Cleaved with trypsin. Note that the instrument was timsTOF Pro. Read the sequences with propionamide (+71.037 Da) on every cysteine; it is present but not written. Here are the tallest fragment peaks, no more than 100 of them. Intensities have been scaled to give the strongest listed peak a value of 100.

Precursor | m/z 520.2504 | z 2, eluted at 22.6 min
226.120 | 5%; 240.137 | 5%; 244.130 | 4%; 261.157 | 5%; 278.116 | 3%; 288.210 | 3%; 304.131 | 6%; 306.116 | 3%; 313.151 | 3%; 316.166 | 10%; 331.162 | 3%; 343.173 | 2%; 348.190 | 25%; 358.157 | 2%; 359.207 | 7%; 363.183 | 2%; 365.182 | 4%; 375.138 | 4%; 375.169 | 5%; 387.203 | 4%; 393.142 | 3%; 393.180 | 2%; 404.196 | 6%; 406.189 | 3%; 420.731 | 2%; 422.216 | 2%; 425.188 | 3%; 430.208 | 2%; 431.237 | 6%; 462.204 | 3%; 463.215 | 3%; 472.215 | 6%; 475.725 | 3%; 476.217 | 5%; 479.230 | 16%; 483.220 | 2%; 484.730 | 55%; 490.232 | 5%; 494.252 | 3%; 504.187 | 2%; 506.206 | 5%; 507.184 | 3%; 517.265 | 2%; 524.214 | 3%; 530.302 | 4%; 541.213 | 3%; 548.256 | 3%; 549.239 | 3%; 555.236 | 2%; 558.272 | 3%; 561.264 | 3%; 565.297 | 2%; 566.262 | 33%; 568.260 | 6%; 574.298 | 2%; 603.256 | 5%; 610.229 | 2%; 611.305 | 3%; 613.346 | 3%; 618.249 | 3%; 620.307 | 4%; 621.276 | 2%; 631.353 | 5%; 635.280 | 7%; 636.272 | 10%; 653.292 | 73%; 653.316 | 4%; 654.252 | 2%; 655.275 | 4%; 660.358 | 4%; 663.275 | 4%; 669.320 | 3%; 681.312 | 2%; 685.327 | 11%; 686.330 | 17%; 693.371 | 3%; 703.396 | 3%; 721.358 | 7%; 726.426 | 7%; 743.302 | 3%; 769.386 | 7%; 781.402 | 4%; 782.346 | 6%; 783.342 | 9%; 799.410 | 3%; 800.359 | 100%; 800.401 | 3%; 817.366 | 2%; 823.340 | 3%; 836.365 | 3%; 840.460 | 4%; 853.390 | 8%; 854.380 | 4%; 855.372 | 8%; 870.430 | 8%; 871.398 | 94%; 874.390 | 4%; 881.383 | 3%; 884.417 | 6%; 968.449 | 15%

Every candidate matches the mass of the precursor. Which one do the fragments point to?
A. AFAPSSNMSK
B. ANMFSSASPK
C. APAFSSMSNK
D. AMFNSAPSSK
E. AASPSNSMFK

Answer: C (APAFSSMSNK).

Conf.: almost certain
Fragment ions:
- 240.137: b3
- 244.130: y2-NH3
- 261.157: y2
- 316.166: internal-PAF
- 331.162: y3-NH3
- 348.190: y3
- 359.207: a4
- 387.203: b4
- 393.142: internal-SSMS
- 393.180: internal-AFSS
- 462.204: y4-NH3
- 475.725: y9-H2O 2+
- 476.217: y9-NH3 2+
- 479.230: y4
- 484.730: y9 2+
- 490.232: internal-PAFSS
- 548.256: y5-H2O
- 549.239: y5-NH3
- 561.264: b6
- 566.262: y5
- 635.280: y6-H2O
- 636.272: y6-NH3
- 653.292: y6
- 782.346: y7-H2O
- 783.342: y7-NH3
- 800.359: y7
- 853.390: y8-H2O
- 854.380: y8-NH3
- 871.398: y8
- 968.449: y9